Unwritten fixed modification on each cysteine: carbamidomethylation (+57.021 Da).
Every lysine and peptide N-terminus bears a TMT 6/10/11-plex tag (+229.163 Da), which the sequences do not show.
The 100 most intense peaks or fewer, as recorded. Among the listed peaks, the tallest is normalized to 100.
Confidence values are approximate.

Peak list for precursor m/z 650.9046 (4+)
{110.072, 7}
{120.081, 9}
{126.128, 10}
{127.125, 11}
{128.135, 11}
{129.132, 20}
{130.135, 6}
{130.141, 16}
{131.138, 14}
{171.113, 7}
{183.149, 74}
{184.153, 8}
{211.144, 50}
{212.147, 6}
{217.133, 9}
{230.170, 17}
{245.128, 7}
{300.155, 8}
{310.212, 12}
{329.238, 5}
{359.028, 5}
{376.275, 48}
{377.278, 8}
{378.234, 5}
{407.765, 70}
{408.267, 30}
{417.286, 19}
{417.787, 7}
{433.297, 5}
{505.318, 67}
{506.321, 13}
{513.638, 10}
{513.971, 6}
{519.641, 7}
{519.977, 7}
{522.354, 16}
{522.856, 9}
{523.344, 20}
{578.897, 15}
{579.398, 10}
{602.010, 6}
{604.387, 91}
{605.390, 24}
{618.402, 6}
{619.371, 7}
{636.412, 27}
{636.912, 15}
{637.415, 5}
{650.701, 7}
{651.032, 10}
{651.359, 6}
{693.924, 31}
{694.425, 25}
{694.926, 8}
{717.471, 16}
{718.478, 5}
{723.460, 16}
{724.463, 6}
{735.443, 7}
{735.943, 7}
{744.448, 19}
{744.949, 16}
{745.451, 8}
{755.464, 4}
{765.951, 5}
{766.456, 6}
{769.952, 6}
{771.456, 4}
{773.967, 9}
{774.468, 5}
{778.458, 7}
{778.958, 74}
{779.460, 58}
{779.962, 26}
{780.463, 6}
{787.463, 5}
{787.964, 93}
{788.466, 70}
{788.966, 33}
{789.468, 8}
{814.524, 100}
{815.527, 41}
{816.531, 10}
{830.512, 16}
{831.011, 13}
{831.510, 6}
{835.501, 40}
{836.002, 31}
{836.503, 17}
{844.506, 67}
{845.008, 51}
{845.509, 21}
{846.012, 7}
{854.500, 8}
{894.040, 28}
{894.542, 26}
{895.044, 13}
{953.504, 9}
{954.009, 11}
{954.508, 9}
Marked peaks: {"376.275": "y1 +K", "505.318": "y2 +E", "604.387": "y3 +V", "717.471": "y4 +I", "814.524": "y5 +P", "407.765": "y5++", "329.238": "b1 +V", "417.286": "b3++ +FK", "522.354": "b5++ +PL", "578.897": "b6++ +L", "636.412": "b7++ +D", "693.924": "b8++ +D", "744.448": "b9++ +T", "787.964": "b10++ +S", "844.506": "b11++ +L", "894.040": "b12++ +V", "735.443": "b9-H2O++", "778.958": "b10-H2O++", "835.501": "b11-H2O++", "183.149": "internal PL-CO", "211.144": "internal PL", "310.212": "internal LVP", "120.081": "F immonium", "230.170": "whole tag", "126.128": "reporter ion", "127.125": "reporter ion", "128.135": "reporter ion", "129.132": "reporter ion", "130.135": "reporter ion", "130.141": "reporter ion", "131.138": "reporter ion", "184.153": "internal PL-CO 13C", "212.147": "internal PL 13C", "377.278": "y1 13C", "408.267": "y5++ 13C", "417.787": "b3++ 13C", "506.321": "y2 13C", "522.856": "b5++ 13C", "579.398": "b6++ 13C", "605.390": "y3 13C", "636.912": "b7++ 13C", "637.415": "b7++ 13C2", "694.425": "b8++ 13C", "694.926": "b8++ 13C2", "718.478": "y4 13C", "735.943": "b9-H2O++ 13C", "744.949": "b9++ 13C", "745.451": "b9++ 13C2", "779.460": "b10-H2O++ 13C", "779.962": "b10-H2O++ 13C2", "780.463": "b10-H2O++ 13C3", "788.466": "b10++ 13C", "788.966": "b10++ 13C2", "789.468": "b10++ 13C3", "815.527": "y5 13C", "816.531": "y5 13C2", "836.002": "b11-H2O++ 13C", "836.503": "b11-H2O++ 13C2", "845.008": "b11++ 13C", "845.509": "b11++ 13C2", "846.012": "b11++ 13C3", "894.542": "b12++ 13C", "895.044": "b12++ 13C2"}
Leading candidate: VFKPLLDDTSLVPIVEK
Estimated confidence: 99%
Modifications: only the fixed ones; Elemental formula: C114[13C]12H209N22[15N]3O32; Monoisotopic mass: 2599.5809 Da; Mass error: +3.2 ppm; Intensity explained: 86%; Measured neutral mass: 2599.589 Da; Order taken from the database: F2-K3, P4-L5

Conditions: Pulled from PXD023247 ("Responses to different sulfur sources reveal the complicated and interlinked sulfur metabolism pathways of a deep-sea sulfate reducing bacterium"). In terms of species, the sample is from Oceanidesulfovibrio marinus. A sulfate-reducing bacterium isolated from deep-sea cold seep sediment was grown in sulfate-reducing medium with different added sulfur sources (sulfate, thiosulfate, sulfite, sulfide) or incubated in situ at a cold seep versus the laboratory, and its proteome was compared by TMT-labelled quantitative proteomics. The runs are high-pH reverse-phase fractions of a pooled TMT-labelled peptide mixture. Digestion protease: trypsin. Fragmentation was carried out by HCD, with Q Exactive Plus as the instrument.